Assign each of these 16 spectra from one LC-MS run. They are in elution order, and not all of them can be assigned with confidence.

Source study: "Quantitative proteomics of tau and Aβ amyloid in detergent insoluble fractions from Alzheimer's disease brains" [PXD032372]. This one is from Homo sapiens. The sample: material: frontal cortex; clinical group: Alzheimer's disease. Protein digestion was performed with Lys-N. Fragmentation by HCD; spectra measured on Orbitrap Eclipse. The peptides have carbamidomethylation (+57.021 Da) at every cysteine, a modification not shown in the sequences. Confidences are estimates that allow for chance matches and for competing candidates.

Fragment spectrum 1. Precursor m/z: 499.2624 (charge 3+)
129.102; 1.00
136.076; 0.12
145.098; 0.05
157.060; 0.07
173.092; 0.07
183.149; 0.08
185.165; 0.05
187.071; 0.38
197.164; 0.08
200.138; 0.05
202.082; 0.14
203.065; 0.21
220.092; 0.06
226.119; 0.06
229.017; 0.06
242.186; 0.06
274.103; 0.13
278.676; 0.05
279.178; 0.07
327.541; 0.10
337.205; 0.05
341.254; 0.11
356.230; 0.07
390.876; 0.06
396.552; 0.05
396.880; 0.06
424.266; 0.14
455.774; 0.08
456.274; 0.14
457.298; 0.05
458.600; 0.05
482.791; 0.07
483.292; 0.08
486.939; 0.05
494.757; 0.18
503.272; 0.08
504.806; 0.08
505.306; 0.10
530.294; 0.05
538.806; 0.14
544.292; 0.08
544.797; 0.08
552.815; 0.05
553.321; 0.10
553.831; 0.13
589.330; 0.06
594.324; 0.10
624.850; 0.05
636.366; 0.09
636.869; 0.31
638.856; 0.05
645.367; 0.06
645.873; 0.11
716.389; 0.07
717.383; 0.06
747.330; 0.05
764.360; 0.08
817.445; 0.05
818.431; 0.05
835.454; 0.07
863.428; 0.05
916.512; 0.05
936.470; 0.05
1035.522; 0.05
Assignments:
| m/z | ion |
|---|---|
| 220.092 | y2+ +NS |
| 242.186 | b2+ +KI |
| 341.254 | b3+ +V |
| 503.272 | b9++ |
| 638.856 | b12++ +VTA |
| 202.082 | y2-H2O+ |
| 203.065 | y2-NH3+ |
| 274.103 | y3-NH3+ |
| 494.757 | b9-NH3++ |
| 544.292 | b10-NH3++ |
| 594.324 | b11-H2O++ |
| 136.076 | imm. Y |
| 544.797 | b10-NH3++ isotope |
Proposed sequence: KIVSGKDYNVTANS (confidence 90%)
Mods: none
Calculated mass: 1494.7678 Da
Precursor error: -1.6 ppm
Source protein: L-lactate dehydrogenase A chain (LDHA, P00338)

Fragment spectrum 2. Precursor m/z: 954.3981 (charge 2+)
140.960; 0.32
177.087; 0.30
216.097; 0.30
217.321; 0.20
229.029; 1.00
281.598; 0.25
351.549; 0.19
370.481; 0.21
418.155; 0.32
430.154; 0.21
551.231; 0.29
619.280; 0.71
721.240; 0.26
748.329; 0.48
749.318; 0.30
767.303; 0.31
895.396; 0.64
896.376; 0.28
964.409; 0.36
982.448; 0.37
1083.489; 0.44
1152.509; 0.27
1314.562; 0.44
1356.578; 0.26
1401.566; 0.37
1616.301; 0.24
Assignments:
| m/z | ion |
|---|---|
| 177.087 | y2+ +TG |
| 619.280 | b6+ |
| 748.329 | b7+ +E |
| 895.396 | b8+ +F |
| 1083.489 | b10+ +ST |
| 1314.562 | b13+ +SGS |
| 964.409 | b9-H2O+ |
| 1152.509 | b11-H2O+ |
| 749.318 | b15-H2O++ |
| 216.097 | NT internal |
| 418.155 | SNTD internal |
Proposed sequence: KSCSGVEFSTSGSSNTDTG (confidence 90%)
Mods: only the fixed ones
Calculated mass: 1906.7851 Da
Precursor error: -1.8 ppm
Source protein: Non-selective voltage-gated ion channel VDAC2 (VDAC2, P45880)

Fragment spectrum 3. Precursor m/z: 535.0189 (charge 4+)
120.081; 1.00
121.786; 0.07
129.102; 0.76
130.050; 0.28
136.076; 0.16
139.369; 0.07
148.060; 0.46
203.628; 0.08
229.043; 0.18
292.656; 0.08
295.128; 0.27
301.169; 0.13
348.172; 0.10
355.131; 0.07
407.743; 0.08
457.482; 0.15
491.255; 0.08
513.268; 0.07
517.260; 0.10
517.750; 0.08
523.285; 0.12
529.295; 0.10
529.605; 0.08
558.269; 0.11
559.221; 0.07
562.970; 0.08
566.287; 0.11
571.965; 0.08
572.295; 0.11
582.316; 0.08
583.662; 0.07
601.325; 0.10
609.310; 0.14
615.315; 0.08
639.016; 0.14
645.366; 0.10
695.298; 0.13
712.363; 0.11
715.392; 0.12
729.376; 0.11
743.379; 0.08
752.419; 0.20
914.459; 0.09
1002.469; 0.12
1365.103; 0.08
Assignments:
| m/z | ion |
|---|---|
| 148.060 | y1+ +E |
| 295.128 | y2+ +F |
| 129.102 | b2++ +KK |
| 601.325 | b5+ +TQD |
| 301.169 | b5++ |
| 729.376 | b6+ +Q |
| 571.965 | b14+++ |
| 130.050 | y1-H2O+ |
| 292.656 | b5-NH3++ |
| 712.363 | b6-NH3+ |
| 513.268 | b9-H2O++ |
| 715.392 | b12-H2O++ |
| 558.269 | KYHE internal |
| 120.081 | imm. F |
| 136.076 | imm. Y |
| 572.295 | b14+++ isotope |
Proposed sequence: KKTQDQISNIKYHEEFE (confidence 90%)
Mods: none
Calculated mass: 2136.0487 Da
Precursor error: -1.1 ppm
Source protein: LIM and SH3 domain protein 1 (LASP1, Q14847)

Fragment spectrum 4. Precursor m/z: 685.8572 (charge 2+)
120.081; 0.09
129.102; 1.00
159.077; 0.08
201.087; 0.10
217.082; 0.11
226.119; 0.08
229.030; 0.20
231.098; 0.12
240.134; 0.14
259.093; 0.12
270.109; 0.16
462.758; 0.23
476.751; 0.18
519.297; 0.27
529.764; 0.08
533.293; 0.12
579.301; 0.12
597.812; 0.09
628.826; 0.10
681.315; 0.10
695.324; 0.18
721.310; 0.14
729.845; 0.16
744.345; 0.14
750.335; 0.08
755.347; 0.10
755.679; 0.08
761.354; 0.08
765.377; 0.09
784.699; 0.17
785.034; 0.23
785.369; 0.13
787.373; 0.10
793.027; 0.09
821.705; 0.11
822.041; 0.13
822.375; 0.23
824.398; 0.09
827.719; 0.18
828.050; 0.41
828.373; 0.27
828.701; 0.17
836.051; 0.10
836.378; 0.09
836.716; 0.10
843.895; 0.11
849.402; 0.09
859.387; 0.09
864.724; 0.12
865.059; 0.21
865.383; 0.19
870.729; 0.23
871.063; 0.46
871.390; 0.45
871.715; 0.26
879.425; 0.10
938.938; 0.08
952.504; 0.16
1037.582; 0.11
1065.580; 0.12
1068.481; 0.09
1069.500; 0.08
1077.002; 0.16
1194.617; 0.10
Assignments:
| m/z | ion |
|---|---|
| 859.387 | y7+ |
| 952.504 | b7+ |
| 476.751 | b7++ |
| 1065.580 | b8+ +I |
| 533.293 | b8++ |
| 1194.617 | b9+ +E |
| 597.812 | b9++ |
| 159.077 | y2-H2O+ |
| 1037.582 | a8+ |
Proposed sequence: KLNRYNYIEGT (confidence 90%)
Mods: none
Calculated mass: 1369.6990 Da
Precursor error: +0.6 ppm
Source protein: Cytosolic non-specific dipeptidase (CNDP2, Q96KP4)

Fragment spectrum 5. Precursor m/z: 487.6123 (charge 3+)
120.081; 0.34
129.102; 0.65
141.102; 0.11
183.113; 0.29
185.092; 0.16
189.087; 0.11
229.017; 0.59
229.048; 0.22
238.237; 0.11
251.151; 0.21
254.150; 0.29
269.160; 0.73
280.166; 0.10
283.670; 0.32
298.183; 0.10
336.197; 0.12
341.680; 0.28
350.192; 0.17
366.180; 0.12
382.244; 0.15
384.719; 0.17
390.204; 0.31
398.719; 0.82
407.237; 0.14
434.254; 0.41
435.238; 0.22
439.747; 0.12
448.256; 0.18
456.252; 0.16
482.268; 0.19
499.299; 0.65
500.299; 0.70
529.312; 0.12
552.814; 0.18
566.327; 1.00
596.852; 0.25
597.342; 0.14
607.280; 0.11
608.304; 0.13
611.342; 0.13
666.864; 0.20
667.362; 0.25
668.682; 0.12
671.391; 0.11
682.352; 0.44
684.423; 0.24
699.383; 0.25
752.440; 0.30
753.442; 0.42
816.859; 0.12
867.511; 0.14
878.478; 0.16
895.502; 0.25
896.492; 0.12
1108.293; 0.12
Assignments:
| m/z | ion |
|---|---|
| 269.160 | y2+ +HL |
| 382.244 | y3+ +L |
| 566.327 | y5+ +PS |
| 283.670 | y5++ |
| 666.864 | y12++ |
| 499.299 | b4+ |
| 699.383 | b6+ +EA |
| 350.192 | b6++ |
| 398.719 | b7++ +P |
| 895.502 | b8+ +V |
| 448.256 | b8++ |
| 251.151 | y2-H2O+ |
| 482.268 | b4-NH3+ |
| 682.352 | b6-NH3+ |
| 341.680 | b6-NH3++ |
| 390.204 | b7-NH3++ |
| 878.478 | b8-NH3+ |
| 439.747 | b8-NH3++ |
| 185.092 | PS internal |
| 435.238 | PSLH internal |
| 667.362 | y12++ isotope |
Proposed sequence: KDVREAPVPSLHL (confidence 99%)
Mods: none
Calculated mass: 1459.8147 Da
Precursor error: +0.2 ppm
Source protein: Adipose-secreted signaling protein (ADISSP, Q9GZN8)

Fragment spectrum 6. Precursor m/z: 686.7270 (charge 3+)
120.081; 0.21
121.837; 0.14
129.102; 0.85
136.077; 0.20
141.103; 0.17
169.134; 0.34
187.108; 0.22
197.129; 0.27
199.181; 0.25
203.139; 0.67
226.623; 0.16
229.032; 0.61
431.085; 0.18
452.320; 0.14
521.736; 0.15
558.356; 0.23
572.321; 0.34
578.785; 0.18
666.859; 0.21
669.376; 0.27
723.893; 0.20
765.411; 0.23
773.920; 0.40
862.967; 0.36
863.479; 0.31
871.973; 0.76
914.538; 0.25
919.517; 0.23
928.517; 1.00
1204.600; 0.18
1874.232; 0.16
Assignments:
| m/z | ion |
|---|---|
| 203.139 | y2+ +LA |
| 558.356 | b5+ |
| 1204.600 | b11+ |
| 666.859 | b12++ +K |
| 773.920 | b14++ +LT |
| 871.973 | b16++ +PV |
| 928.517 | b17++ +L |
| 765.411 | b14-NH3++ |
| 862.967 | b16-H2O++ |
| 863.479 | b16-NH3++ |
| 919.517 | b17-H2O++ |
| 169.134 | PV-CO internal |
| 197.129 | PV internal |
Proposed sequence: KTTVKESATEEKLTPVLLA (confidence 90%)
Mods: none
Calculated mass: 2057.1620 Da
Precursor error: -1.4 ppm
Source protein: Dynactin subunit 2 (DCTN2, Q13561)

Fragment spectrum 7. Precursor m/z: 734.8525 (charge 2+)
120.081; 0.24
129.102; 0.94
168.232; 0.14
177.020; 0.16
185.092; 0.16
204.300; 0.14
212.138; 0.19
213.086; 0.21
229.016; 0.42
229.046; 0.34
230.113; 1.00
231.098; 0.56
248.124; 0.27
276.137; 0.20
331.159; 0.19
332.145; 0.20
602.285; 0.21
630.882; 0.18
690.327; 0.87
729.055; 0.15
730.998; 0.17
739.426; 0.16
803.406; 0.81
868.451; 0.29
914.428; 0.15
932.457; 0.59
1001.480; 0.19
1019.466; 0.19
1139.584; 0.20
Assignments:
| m/z | ion |
|---|---|
| 248.124 | y2+ +QT |
| 276.137 | b2+ +KM[Oxidation] |
| 690.327 | b5+ +WEV |
| 803.406 | b6+ +L |
| 932.457 | b7+ +E |
| 230.113 | y2-H2O+ |
| 231.098 | y2-NH3+ |
| 331.159 | y3-H2O+ |
| 332.145 | y3-NH3+ |
| 212.138 | b2-CH4SO+ |
| 868.451 | b7-CH4SO+ |
| 1001.480 | b8-H2O+ |
| 602.285 | b10-H2O++ |
Proposed sequence: KM[Oxidation]WEVLESTTQT (confidence 90%)
Mods: oxidation on M2
Calculated mass: 1467.6915 Da
Precursor error: -0.7 ppm
Source protein: Spectrin beta chain, non-erythrocytic 1 (SPTBN1, Q01082)

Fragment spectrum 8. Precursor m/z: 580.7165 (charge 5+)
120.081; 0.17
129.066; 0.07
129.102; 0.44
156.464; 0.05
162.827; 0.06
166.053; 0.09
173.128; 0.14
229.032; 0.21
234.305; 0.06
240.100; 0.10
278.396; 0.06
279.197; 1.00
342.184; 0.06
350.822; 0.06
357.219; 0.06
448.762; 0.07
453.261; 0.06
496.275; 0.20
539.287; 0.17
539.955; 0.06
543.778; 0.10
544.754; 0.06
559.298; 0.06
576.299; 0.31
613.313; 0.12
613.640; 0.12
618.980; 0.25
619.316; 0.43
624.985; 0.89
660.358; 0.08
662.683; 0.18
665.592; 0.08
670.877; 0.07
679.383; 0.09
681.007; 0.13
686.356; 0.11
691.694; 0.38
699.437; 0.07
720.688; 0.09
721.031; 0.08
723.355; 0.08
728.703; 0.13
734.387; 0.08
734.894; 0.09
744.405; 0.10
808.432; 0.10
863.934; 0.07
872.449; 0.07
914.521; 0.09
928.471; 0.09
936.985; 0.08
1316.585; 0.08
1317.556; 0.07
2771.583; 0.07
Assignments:
| m/z | ion |
|---|---|
| 279.197 | y4++ |
| 679.383 | y12++ |
| 453.261 | y12+++ |
| 496.275 | y13+++ +E |
| 808.432 | y14++ +E |
| 539.287 | y14+++ |
| 872.449 | y15++ +Q |
| 936.985 | y16++ +E |
| 624.985 | y16+++ |
| 662.683 | y17+++ +I |
| 691.694 | y18+++ +S |
| 734.387 | y19+++ +Q |
| 699.437 | b6+ |
| 914.521 | b8+ +QS |
| 670.877 | y12-NH3++ |
| 734.894 | y13-H2O++ |
| 863.934 | y15-NH3++ |
| 928.471 | y16-NH3++ |
| 448.762 | b8-H2O++ |
Proposed sequence: KLKSIEQSIEQEEGLNRSSADLRIR (confidence 90%)
Mods: none
Calculated mass: 2898.5523 Da
Precursor error: -2.1 ppm
Source protein: Syntaxin-1A (STX1A, Q16623)

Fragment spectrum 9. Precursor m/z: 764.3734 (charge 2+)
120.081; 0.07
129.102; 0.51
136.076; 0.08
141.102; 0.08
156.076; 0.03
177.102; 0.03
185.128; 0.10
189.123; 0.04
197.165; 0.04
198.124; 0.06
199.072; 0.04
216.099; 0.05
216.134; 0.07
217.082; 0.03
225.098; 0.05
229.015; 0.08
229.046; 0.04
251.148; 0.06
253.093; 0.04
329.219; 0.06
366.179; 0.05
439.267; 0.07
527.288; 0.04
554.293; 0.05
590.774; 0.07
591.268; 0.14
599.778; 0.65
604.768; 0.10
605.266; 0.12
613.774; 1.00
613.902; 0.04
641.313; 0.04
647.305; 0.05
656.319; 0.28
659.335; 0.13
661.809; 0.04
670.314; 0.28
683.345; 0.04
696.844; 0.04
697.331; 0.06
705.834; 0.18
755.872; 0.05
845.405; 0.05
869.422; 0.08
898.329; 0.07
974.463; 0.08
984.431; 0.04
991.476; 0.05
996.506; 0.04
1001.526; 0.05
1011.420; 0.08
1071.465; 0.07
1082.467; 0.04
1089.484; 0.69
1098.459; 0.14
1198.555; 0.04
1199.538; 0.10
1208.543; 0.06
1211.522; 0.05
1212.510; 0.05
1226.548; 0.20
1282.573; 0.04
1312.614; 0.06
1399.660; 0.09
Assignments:
| m/z | ion |
|---|---|
| 189.123 | y2+ +AV |
| 439.267 | y4+ +HL |
| 554.293 | y5+ +D |
| 683.345 | y6+ +E |
| 869.422 | y7+ +W |
| 984.431 | y8+ +D |
| 1199.538 | y10+ +TN |
| 1312.614 | y11+ +L |
| 1399.660 | y12+ +S |
| 216.134 | b2+ +KS |
| 329.219 | b3+ +L |
| 659.335 | b6+ +TND |
| 845.405 | b7+ +W |
| 974.463 | b8+ +E |
| 1089.484 | b9+ +D |
| 1226.548 | b10+ +H |
| 613.774 | b10++ |
| 670.314 | b11++ +L |
| 705.834 | b12++ +A |
| 591.268 | y10-H2O++ |
| 198.124 | b2-H2O+ |
| 527.288 | b5-NH3+ |
| 641.313 | b6-H2O+ |
| 1071.465 | b9-H2O+ |
| 1208.543 | b10-H2O+ |
| 604.768 | b10-H2O++ |
| 605.266 | b10-NH3++ |
| 661.809 | b11-NH3++ |
| 696.844 | b12-H2O++ |
| 697.331 | b12-NH3++ |
| 1198.555 | a10+ |
| 755.872 | p-NH3++ |
| 185.128 | LA internal |
| 216.099 | TN internal |
| 225.098 | DH-CO internal |
| 251.148 | HL internal |
| 253.093 | DH internal |
| 366.179 | DHL internal |
Proposed sequence: KSLTNDWEDHLAV (confidence 99%)
Mods: none
Calculated mass: 1526.7365 Da
Precursor error: -2.8 ppm

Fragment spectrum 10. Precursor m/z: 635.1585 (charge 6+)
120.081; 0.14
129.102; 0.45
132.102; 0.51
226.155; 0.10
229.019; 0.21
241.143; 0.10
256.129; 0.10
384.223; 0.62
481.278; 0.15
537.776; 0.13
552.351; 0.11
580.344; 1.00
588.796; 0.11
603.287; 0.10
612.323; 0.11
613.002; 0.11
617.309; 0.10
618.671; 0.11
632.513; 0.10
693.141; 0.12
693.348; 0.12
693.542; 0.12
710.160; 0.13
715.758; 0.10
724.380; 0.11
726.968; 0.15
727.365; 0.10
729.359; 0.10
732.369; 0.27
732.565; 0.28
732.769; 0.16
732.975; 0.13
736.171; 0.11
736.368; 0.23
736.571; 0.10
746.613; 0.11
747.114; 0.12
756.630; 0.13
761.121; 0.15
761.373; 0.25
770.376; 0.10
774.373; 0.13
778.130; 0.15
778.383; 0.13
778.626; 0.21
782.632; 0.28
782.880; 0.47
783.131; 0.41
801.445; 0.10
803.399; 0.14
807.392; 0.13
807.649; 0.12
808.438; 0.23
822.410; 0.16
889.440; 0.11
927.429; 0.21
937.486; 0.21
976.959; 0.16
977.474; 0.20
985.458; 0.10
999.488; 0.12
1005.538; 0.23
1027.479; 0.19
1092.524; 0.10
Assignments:
| m/z | ion |
|---|---|
| 132.102 | y1+ +L |
| 801.445 | y7+ |
| 1005.538 | y9+ +GF |
| 927.429 | y16++ |
| 976.959 | y17++ +V |
| 1027.479 | y18++ +T |
| 226.155 | b2+ +KP |
| 384.223 | b4+ +SA |
| 481.278 | b5+ +P |
| 241.143 | b5++ |
| 580.344 | b6+ +V |
| 808.438 | b17++ |
| 618.671 | b19+++ +HT |
| 552.351 | a6+ |
| 256.129 | PSA internal |
| 120.081 | imm. F |
Proposed sequence: KPSAPVVSGPAARATPQHTVSFTCESHGFSPRDITL (confidence 90%)
Mods: only the fixed ones
Calculated mass: 3804.9006 Da
Precursor error: +1.8 ppm

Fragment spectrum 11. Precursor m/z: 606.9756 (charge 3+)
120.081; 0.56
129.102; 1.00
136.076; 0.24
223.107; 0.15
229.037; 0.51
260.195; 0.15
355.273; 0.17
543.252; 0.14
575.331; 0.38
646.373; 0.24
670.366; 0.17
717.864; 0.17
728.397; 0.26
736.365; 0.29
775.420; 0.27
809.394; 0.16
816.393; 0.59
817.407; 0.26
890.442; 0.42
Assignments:
| m/z | ion |
|---|---|
| 575.331 | y5+ |
| 646.373 | y6+ +A |
| 775.420 | y7+ +E |
| 890.442 | y8+ +D |
| 355.273 | b3+ +KIL |
| 816.393 | b7+ |
| 736.365 | b13++ |
Proposed sequence: KILACDDLDEAARMVV (confidence 90%)
Mods: only the fixed ones
Calculated mass: 1817.9016 Da
Precursor error: +1.9 ppm
Source protein: Succinate--CoA ligase [ADP-forming] subunit beta, mitochondrial (SUCLA2, Q9P2R7)

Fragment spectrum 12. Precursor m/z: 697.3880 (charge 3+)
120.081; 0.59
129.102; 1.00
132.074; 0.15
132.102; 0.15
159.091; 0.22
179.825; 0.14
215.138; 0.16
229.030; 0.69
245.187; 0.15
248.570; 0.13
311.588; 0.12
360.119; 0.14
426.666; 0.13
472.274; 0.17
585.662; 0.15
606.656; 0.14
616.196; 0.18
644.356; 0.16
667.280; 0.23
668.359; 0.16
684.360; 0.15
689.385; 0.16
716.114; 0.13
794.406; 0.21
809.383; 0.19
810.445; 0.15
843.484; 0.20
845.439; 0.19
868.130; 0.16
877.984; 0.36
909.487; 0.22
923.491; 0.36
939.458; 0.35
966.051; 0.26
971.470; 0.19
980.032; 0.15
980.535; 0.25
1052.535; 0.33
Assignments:
| m/z | ion |
|---|---|
| 132.102 | y1+ +L |
| 245.187 | y2+ +L |
| 939.458 | y7+ |
| 1052.535 | y8+ +I |
| 472.274 | b4+ |
| 843.484 | b14++ |
| 923.491 | b15++ +C |
| 980.032 | b16++ +L |
| 120.081 | imm. F |
| 980.535 | b16++ isotope |
Proposed sequence: KLTEPKDLLIFRACCLL (confidence 90%)
Mods: only the fixed ones
Calculated mass: 2089.1428 Da
Precursor error: -0.3 ppm
Source protein: Mannose-6-phosphate isomerase (MPI, P34949)

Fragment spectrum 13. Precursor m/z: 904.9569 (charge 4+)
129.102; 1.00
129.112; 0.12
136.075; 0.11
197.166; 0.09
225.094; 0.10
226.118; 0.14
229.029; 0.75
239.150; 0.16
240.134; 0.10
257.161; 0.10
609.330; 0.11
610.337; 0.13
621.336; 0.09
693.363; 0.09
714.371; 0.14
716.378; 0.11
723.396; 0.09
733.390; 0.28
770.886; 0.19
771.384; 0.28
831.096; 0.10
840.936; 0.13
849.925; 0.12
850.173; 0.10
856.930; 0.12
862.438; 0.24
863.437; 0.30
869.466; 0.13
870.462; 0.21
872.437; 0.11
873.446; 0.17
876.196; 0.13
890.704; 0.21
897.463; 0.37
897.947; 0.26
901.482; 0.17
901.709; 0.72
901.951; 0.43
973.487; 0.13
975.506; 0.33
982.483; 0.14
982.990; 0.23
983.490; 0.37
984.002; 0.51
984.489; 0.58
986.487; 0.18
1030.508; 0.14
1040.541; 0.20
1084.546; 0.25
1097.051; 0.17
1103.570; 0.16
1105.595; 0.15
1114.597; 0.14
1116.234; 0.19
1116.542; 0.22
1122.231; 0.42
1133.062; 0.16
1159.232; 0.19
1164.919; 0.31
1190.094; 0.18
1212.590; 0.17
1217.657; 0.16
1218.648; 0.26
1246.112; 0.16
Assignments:
| m/z | ion |
|---|---|
| 733.390 | y6+ |
| 862.438 | y7+ +E |
| 975.506 | y8+ +L |
| 1217.657 | y10+ +NK |
| 609.330 | y10++ |
| 982.483 | y17++ |
| 257.161 | b2+ +KQ |
| 869.466 | b7+ |
| 984.489 | b8+ +D |
| 770.886 | b13++ |
| 973.487 | y17-H2O++ |
| 1030.508 | y18-NH3++ |
| 239.150 | b2-H2O+ |
| 240.134 | b2-NH3+ |
| 723.396 | b6-NH3+ |
| 897.463 | b16-H2O++ |
| 897.947 | b16-NH3++ |
| 129.112 | imm. R |
| 771.384 | b13++ isotope |
| 982.990 | y17++ isotope |
| 983.490 | y17++ 2nd isotope |
Proposed sequence: KQLQELEDKQNADISAMQDTINKLENELRTT (confidence 90%)
Mods: none
Calculated mass: 3615.8050 Da
Precursor error: -1.8 ppm
Source protein: Neurofilament light polypeptide (NEFL, P07196)

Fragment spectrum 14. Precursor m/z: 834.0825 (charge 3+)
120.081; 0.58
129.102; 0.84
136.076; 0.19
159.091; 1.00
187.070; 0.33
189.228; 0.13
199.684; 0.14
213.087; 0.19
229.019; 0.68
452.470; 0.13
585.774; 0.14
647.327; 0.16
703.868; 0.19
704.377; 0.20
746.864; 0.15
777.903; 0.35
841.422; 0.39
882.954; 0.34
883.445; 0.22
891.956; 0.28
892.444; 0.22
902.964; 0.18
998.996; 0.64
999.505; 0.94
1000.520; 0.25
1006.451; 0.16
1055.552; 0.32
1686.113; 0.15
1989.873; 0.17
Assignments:
| m/z | ion |
|---|---|
| 647.327 | b12++ |
| 703.868 | b13++ +I |
| 841.422 | b15++ +FQ |
| 891.956 | b16++ +T |
| 998.996 | b18++ +VD |
| 1055.552 | b19++ +L |
| 187.070 | y2-H2O+ |
| 882.954 | b16-H2O++ |
| 883.445 | b16-NH3++ |
| 120.081 | imm. F |
| 136.076 | imm. Y |
| 159.091 | imm. W |
| 999.505 | b18++ isotope |
Proposed sequence: KAAETYGVRTTDIFQTVDLWEG (confidence 90%)
Mods: none
Calculated mass: 2499.2282 Da
Precursor error: -1.0 ppm
Source protein: Transgelin-3 (TAGLN3, Q9UI15)

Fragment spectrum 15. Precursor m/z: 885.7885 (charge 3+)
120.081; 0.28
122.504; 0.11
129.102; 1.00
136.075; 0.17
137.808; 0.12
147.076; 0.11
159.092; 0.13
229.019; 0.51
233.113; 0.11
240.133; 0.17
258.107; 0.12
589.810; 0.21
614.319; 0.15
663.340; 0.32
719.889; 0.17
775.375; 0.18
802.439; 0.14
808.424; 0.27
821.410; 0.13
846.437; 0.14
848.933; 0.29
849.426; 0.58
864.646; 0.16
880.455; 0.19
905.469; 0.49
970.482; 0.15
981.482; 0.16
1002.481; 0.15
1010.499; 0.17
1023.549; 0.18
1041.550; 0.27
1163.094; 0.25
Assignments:
| m/z | ion |
|---|---|
| 233.113 | y2+ +VD |
| 1041.550 | b9+ |
| 589.810 | b10++ +H |
| 663.340 | b11++ +F |
| 719.889 | b12++ +L |
| 848.933 | b14++ +EE |
| 905.469 | b15++ +I |
| 240.133 | b2-H2O+ |
| 1023.549 | b9-H2O+ |
| 120.081 | imm. F |
Proposed sequence: KELINNELSHFLEEIKEQEVVD (confidence 90%)
Mods: none
Calculated mass: 2654.3439 Da
Precursor error: -0.1 ppm
Source protein: Protein S100-B (S100B, P04271)

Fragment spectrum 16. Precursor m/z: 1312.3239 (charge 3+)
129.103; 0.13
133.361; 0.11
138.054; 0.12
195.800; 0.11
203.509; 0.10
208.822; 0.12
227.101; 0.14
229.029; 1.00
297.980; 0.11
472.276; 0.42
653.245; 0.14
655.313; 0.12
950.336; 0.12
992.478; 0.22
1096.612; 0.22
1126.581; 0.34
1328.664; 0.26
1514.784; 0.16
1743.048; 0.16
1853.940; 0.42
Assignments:
| m/z | ion |
|---|---|
| 472.276 | y4+ |
| 1126.581 | y10+ |
| 1328.664 | y12+ +TT |
| 1514.784 | y14+ +SV |
| 1853.940 | y17+ +PEI |
| 1096.612 | b9+ |
| 129.103 | y1-H2O+ |
| 227.101 | PE internal |
Proposed sequence: KELQQENIISFFEDNFVPEISVTTPSQNEVPEVK (confidence 60%)